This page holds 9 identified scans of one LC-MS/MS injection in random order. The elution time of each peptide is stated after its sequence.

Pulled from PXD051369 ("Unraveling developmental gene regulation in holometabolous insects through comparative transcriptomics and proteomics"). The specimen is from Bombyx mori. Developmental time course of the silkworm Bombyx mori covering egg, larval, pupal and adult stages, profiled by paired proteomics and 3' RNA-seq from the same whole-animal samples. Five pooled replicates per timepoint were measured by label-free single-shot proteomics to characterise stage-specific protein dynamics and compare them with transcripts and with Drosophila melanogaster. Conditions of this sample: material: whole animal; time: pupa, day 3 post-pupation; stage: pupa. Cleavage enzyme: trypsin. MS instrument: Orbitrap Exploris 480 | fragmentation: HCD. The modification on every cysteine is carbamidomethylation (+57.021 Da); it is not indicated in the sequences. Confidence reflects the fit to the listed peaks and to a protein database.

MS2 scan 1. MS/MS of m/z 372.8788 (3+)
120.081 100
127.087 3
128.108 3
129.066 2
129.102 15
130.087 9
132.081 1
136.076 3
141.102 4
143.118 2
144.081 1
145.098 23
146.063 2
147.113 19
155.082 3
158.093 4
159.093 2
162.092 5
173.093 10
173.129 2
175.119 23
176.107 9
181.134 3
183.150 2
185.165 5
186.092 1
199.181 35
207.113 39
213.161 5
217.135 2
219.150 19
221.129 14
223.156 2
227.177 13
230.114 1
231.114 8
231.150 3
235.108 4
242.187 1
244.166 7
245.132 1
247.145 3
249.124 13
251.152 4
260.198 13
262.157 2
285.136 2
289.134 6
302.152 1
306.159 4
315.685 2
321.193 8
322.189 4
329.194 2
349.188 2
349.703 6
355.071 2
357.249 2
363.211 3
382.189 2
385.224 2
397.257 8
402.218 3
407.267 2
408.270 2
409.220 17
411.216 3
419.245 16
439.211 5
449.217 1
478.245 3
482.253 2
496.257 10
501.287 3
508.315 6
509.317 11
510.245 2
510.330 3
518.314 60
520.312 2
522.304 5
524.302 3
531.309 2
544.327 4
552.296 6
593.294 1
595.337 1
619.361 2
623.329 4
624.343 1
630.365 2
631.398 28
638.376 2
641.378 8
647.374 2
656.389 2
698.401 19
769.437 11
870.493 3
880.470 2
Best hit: VFTAGPFHLK (confident)
Ion assignments: y1 (147.113), y2 (260.198), y3 (397.257), y4 (544.327), y5 (641.378), y5++ (321.193), y6 (698.401), y6++ (349.703), y7 (769.437), y7++ (385.224), y8 (870.493), b2 (247.145), y1-H2O (129.102), y1-NH3 (130.087), y2-H2O (242.187), a2 (219.150), int. TAG (230.114), int. GPF (302.152), int. PFH (382.189), int. GPFH (439.211), imm F (120.081)
Eluted at 73.6 min

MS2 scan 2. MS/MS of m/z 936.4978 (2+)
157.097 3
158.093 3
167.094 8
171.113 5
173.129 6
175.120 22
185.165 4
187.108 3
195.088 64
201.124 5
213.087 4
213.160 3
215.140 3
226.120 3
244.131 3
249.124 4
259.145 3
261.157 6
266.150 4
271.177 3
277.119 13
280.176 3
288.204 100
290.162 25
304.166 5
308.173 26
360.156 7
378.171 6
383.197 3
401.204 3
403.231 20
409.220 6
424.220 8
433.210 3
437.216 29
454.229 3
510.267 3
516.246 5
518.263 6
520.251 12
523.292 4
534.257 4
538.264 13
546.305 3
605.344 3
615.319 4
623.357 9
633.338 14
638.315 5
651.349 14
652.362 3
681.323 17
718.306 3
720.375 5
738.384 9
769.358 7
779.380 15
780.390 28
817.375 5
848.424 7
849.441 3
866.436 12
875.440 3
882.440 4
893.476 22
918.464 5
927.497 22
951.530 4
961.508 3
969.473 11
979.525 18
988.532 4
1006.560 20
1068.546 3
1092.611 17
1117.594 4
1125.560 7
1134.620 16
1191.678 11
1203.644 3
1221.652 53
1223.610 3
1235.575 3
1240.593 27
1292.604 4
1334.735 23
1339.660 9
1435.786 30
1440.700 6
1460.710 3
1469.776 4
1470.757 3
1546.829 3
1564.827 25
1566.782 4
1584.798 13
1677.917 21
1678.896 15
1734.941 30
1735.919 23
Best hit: HGLETLSQLIVYDDIR (confident)
Ion assignments: y1 (175.120), y2 (288.204), y3 (403.231), y4 (518.263), y5 (681.323), y6 (780.390), y7 (893.476), y8 (1006.560), y9 (1134.620), y10 (1221.652), y11 (1334.735), y12 (1435.786), y13 (1564.827), y14 (1677.917), y15 (1734.941), b2 (195.088), b3 (308.173), b4 (437.216), b5 (538.264), b6 (651.349), b7 (738.384), b8 (866.436), b9 (979.525), b10 (1092.611), b11 (1191.678), b13 (1469.776), b14 (1584.798), b15++ (849.441), y1-NH3 (158.093), y2-NH3 (271.177), y9-NH3 (1117.594), y10-H2O (1203.644), y13-H2O (1546.829), b3-H2O (290.162), b5-H2O (520.251), b6-H2O (633.338), b7-H2O (720.375), b8-H2O (848.424), b9-H2O (961.508), b14-H2O (1566.782), a2 (167.094), a3 (280.176), a4 (409.220), a5 (510.267), a6 (623.357), a9 (951.530), prec-H2O++ (927.497), int. GL (171.113), int. LS-CO (173.129), int. IV-CO (185.165), int. LS (201.124), int. IV (213.160), int. TL (215.140), int. GLET (401.204)
Eluted at 104.2 min

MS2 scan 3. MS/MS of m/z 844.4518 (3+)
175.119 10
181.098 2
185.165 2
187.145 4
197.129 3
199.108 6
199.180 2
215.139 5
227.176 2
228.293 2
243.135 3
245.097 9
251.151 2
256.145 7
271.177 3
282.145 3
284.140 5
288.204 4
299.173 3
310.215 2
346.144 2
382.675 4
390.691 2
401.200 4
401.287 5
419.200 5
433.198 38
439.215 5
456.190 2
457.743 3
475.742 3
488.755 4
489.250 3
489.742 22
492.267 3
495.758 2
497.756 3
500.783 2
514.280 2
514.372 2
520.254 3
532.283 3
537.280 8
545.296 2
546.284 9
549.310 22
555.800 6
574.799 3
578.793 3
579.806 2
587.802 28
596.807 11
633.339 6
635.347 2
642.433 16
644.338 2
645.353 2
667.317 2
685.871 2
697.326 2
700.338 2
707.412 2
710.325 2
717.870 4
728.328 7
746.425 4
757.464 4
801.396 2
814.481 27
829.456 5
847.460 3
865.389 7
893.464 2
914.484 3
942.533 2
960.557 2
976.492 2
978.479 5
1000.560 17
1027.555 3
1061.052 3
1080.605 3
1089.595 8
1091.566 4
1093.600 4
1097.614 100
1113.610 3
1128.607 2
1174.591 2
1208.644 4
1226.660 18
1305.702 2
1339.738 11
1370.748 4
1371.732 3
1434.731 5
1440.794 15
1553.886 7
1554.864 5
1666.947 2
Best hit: TPM[Oxidation]PDGLHLLTLEPWGDQILLR (confident)
Ion assignments: y1 (175.119), y2 (288.204), y3 (401.287), y4 (514.372), y5 (642.433), y6 (757.464), y7 (814.481), y8 (1000.560), y8++ (500.783), y9 (1097.614), y9++ (549.310), y10 (1226.660), y11 (1339.738), y12 (1440.794), y13 (1553.886), y14 (1666.947), y19++ (1093.600), b2 (199.108), b3 (346.144), b7 (728.328), b8 (865.389), b8++ (433.198), b9 (978.479), b9++ (489.742), b10 (1091.566), b10++ (546.284), b11++ (596.807), b12 (1305.702), b13 (1434.731), b13++ (717.870), y2-NH3 (271.177), y8-NH3++ (492.267), y10-H2O (1208.644), b2-H2O (181.098), b3-CH4SO (282.145), b7-H2O (710.325), b8-CH4SO (801.396), b10-CH4SO (1027.555), b10-H2O++ (537.280), b11-CH4SO (1128.607), b11-H2O (1174.591), b11-H2O++ (587.802), b12-H2O++ (644.338), a7 (700.338), int. LT-CO (187.145), int. LT-H2O (197.129), int. LL-CO (199.180), int. LT (215.139), int. LL (227.176), int. LE (243.135), int. PM[Oxidation] (245.097), int. LH (251.151), int. PW-CO (256.145), int. PW (284.140), int. PWGD (456.190), int. PDGLH (520.254), int. PDGLHL (633.339)
Eluted at 114.0 min

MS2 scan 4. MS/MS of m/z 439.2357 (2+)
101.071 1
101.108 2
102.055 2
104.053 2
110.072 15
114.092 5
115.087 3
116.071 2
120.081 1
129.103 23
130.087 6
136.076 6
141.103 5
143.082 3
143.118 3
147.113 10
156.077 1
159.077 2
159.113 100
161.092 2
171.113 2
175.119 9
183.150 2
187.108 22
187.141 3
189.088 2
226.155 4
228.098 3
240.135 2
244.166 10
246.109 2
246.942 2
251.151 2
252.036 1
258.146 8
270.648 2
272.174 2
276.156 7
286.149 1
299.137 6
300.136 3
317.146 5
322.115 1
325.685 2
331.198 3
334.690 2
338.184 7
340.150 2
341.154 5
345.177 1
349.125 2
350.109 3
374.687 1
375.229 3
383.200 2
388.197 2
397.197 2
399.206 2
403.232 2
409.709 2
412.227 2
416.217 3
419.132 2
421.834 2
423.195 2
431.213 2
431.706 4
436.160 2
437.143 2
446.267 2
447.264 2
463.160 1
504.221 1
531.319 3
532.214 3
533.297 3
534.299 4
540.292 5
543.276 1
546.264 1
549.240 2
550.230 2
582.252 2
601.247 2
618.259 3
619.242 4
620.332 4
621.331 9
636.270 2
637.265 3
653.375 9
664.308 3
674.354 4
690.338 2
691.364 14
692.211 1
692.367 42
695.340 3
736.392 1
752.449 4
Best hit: SVASSAVEK (confident)
Ion assignments: y1 (147.113), y2 (276.156), y3 (375.229), y4 (446.267), y5 (533.297), y6 (620.332), y7 (691.364), b2 (187.108), b3 (258.146), b4 (345.177), y1-H2O (129.103), y1-NH3 (130.087), b3-H2O (240.135), a2 (159.113), int. ASS-H2O (228.098), int. ASS (246.109), int. ASSA (317.146), imm K (101.108), imm E (102.055)
Eluted at 24.5 min

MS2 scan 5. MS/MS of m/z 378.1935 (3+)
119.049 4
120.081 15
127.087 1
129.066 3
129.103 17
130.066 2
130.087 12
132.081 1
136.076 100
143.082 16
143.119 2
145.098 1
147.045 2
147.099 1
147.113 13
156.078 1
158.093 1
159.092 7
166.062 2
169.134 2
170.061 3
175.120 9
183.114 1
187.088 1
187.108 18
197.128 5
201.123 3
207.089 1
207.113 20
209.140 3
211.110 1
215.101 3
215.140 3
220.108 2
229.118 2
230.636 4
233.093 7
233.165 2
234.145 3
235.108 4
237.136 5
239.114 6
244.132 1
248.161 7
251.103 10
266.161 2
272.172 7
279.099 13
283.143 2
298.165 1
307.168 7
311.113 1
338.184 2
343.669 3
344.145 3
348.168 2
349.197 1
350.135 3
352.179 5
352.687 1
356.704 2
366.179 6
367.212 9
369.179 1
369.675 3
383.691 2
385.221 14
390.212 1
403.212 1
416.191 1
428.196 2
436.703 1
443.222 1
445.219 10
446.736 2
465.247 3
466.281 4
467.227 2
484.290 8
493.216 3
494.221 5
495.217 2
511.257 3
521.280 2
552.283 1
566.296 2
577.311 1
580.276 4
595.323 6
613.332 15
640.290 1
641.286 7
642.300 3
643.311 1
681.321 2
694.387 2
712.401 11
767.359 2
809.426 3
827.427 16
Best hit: AAYDVEVHTK (confident)
Ion assignments: y1 (147.113), y2 (248.161), y3 (385.221), y4 (484.290), y5 (613.332), y5++ (307.168), y6 (712.401), y6++ (356.704), y7 (827.427), b2 (143.082), y1-H2O (129.103), y1-NH3 (130.087), y3-H2O (367.212), y4-H2O (466.281), y5-H2O (595.323), y5-H2O++ (298.165), y6-H2O (694.387), int. DV-CO (187.108), int. VE-CO (201.123), int. AY-CO (207.113), int. VH-CO (209.140), int. VE-H2O (211.110), int. DV (215.101), int. VE (229.118), int. AY (235.108), int. VH (237.136), int. HT (239.114), int. YD-CO (251.103), int. YD (279.099), int. VHT (338.184), int. DVE (344.145), int. EVH-H2O (348.168), int. AYD (350.135), int. EVH (366.179), int. VEVH (465.247), int. EVHT (467.227), imm Y (136.076)
Eluted at 37.5 min

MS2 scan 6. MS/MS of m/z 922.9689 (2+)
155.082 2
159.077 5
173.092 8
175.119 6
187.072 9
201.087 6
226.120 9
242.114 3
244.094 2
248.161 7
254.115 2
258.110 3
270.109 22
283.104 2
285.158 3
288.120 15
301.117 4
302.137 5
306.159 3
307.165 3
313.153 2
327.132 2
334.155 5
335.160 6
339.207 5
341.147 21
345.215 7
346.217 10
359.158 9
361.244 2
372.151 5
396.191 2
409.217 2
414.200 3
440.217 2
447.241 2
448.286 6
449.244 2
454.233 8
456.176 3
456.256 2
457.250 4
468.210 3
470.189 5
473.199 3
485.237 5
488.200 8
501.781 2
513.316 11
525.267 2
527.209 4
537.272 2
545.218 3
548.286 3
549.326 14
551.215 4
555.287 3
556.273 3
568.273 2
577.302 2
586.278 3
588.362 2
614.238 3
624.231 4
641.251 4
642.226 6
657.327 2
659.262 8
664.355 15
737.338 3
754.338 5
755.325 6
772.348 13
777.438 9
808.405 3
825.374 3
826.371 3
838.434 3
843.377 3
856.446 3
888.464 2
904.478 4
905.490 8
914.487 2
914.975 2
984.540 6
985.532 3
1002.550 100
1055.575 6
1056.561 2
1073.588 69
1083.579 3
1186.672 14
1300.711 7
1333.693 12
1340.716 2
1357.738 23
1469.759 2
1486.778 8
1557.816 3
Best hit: DATAEGNIAPQIDTSLTK (confident)
Ion assignments: y2 (248.161), y3 (361.244), y5 (549.326), y6 (664.355), y7 (777.438), y8 (905.490), y9 (1002.550), y9++ (501.781), y10 (1073.588), y11 (1186.672), y12 (1300.711), y13 (1357.738), y14 (1486.778), y15 (1557.816), b2 (187.072), b3 (288.120), b4 (359.158), b5 (488.200), b6 (545.218), b7 (659.262), b8 (772.348), y8-NH3 (888.464), y9-H2O (984.540), y9-NH3 (985.532), y10-H2O (1055.575), y10-NH3 (1056.561), y13-NH3 (1340.716), y14-NH3 (1469.759), y17-H2O++ (856.446), b3-H2O (270.109), b4-H2O (341.147), b5-H2O (470.189), b6-H2O (527.209), b7-H2O (641.251), b8-H2O (754.338), b8-NH3 (755.325), b9-H2O (825.374), a2 (159.077), int. AT-H2O (155.082), int. AT (173.092), int. AE (201.087), int. PQ (226.120), int. AEG (258.110), int. EGN-H2O (283.104), int. GNI (285.158), int. EGN (301.117), int. TAE (302.137), int. AEGN (372.151), int. EGNI (414.200), int. PQID (454.233), b9-H2O isotope (826.371)
Eluted at 79.5 min

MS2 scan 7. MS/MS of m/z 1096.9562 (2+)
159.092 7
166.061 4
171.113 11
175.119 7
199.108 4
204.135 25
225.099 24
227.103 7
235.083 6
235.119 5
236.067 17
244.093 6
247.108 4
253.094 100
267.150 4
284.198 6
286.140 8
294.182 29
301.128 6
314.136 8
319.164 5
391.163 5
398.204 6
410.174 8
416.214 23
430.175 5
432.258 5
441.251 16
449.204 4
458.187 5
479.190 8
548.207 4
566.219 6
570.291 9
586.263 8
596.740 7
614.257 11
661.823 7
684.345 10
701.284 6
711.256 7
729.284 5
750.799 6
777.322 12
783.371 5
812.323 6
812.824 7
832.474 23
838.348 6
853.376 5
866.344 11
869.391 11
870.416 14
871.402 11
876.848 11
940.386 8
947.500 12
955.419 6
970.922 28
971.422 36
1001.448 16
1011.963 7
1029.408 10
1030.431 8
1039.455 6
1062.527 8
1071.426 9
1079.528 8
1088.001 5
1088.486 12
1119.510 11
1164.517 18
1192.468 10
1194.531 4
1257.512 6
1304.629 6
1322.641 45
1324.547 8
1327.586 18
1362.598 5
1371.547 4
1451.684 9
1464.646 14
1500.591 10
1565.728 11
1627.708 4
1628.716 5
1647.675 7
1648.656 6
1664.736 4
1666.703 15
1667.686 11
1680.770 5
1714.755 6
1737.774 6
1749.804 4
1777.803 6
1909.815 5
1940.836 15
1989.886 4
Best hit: DHPESYHYYMWNEFFK (probable)
Ion assignments: y2 (294.182), y3 (441.251), y4 (570.291), y6 (870.416), y8 (1164.517), y9 (1327.586), y10 (1464.646), y11 (1627.708), y12 (1714.755), y14 (1940.836), y14++ (970.922), y15++ (1039.455), b2 (253.094), b4 (479.190), b5 (566.219), b6 (729.284), b7 (866.344), b8 (1029.408), b9 (1192.468), b9++ (596.740), b12++ (812.323), b13++ (876.848), b2-H2O (235.083), b5-H2O (548.207), a2 (225.099), a7 (838.348), int. PE-CO (199.108), int. PE (227.103), int. HP (235.119), int. NE (244.093), int. YH (301.128), int. PES (314.136), int. NEF (391.163), int. WNE (430.175), int. PESYH (614.257), int. PESYHY (777.322), imm W (159.092), b12++ isotope (812.824), y14++ isotope (971.422), y11 isotope (1628.716)
Eluted at 97.3 min

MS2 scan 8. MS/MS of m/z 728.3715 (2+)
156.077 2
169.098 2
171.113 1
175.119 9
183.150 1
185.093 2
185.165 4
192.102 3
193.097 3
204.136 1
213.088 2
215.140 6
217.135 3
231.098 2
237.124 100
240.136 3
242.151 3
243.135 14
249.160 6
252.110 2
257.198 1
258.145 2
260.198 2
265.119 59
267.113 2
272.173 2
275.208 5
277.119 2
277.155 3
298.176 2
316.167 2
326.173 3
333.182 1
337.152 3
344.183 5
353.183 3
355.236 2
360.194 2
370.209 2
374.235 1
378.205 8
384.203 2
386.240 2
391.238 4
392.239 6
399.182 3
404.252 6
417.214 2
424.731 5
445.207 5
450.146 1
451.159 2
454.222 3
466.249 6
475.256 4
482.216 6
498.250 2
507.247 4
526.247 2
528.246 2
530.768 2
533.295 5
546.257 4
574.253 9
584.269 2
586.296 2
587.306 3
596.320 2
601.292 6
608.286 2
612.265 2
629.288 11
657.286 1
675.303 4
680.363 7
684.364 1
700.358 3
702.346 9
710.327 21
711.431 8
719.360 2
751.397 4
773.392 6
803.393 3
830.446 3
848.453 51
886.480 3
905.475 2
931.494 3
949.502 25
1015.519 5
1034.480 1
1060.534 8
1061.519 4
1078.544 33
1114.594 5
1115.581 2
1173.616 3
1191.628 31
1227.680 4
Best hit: TYIETPAFEEKK (confident)
Ion assignments: y2 (275.208), y3 (404.252), y4 (533.295), y5 (680.363), y6 (751.397), y7 (848.453), y7++ (424.731), y8 (949.502), y8++ (475.256), y9 (1078.544), y10 (1191.628), y10++ (596.320), b2 (265.119), b3 (378.205), b4 (507.247), y2-H2O (257.198), y3-H2O (386.240), y7-H2O (830.446), y8-H2O (931.494), y8-H2O++ (466.249), y9-H2O (1060.534), y9-NH3 (1061.519), y9-H2O++ (530.768), y10-H2O (1173.616), b3-H2O (360.194), b9-H2O (1034.480), a2 (237.124), int. PA (169.098), int. ET-H2O (213.088), int. IE-CO (215.140), int. ET (231.098), int. EK-H2O (240.136), int. IE (243.135), int. YI-CO (249.160), int. EK (258.145), int. FE (277.119), int. YI (277.155), int. PAF (316.167), int. IET-H2O (326.173), int. IET (344.183), int. TPAF (417.214), int. PAFE (445.207), int. PAFEE (574.253), int. PAFEEK (702.346)
Eluted at 57.2 min

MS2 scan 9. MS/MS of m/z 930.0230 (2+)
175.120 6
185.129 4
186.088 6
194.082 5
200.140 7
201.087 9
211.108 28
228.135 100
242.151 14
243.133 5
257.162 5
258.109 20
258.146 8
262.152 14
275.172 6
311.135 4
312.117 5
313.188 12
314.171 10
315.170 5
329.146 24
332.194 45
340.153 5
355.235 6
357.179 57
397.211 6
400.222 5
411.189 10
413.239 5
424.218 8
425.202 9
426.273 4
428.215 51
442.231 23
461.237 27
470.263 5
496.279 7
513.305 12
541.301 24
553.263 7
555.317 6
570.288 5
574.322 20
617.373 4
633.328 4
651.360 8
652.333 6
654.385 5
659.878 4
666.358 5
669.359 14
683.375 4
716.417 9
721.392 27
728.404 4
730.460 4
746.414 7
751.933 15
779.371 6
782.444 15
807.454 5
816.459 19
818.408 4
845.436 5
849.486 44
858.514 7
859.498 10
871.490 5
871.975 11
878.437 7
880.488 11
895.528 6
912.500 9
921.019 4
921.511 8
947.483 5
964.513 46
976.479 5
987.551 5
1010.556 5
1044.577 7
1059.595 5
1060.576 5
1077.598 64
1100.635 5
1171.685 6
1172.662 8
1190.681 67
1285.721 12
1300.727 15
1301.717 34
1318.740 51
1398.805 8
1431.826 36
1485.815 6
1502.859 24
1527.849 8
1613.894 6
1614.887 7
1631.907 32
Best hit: VQEALQLLDKFLEGQK (confident)
Ion assignments: y2 (275.172), y3 (332.194), y4 (461.237), y5 (574.322), y6 (721.392), y7 (849.486), y8 (964.513), y9 (1077.598), y10 (1190.681), y11 (1318.740), y11++ (659.878), y12 (1431.826), y12++ (716.417), y13 (1502.859), y13++ (751.933), y14 (1631.907), y14++ (816.459), y15++ (880.488), b2 (228.135), b3 (357.179), b4 (428.215), b5 (541.301), b6 (669.359), b7 (782.444), b8 (895.528), b9 (1010.556), b11 (1285.721), b12 (1398.805), b13 (1527.849), y2-H2O (257.162), y2-NH3 (258.146), y3-NH3 (315.170), y8-NH3 (947.483), y9-H2O (1059.595), y9-NH3 (1060.576), y10-H2O (1172.662), y11-H2O (1300.727), y11-NH3 (1301.717), y11-NH3++ (651.360), y14-H2O (1613.894), y14-NH3 (1614.887), y14-H2O++ (807.454), y15-NH3++ (871.975), b2-NH3 (211.108), b3-NH3 (340.153), b4-NH3 (411.189), b6-NH3 (652.333), a2 (200.140), a4 (400.222), a5 (513.305), prec-H2O++ (921.019), prec-NH3++ (921.511), int. AL (185.129), int. GQ (186.088), int. EA (201.087), int. LQ (242.151), int. LE (243.133), int. QE (258.109), int. QEA-H2O (311.135), int. ALQ (313.188), int. EAL (314.171), int. QEA (329.146), int. LQL (355.235), int. ALQL (426.273), int. QEAL (442.231), int. QLLD (470.263)
Eluted at 112.9 min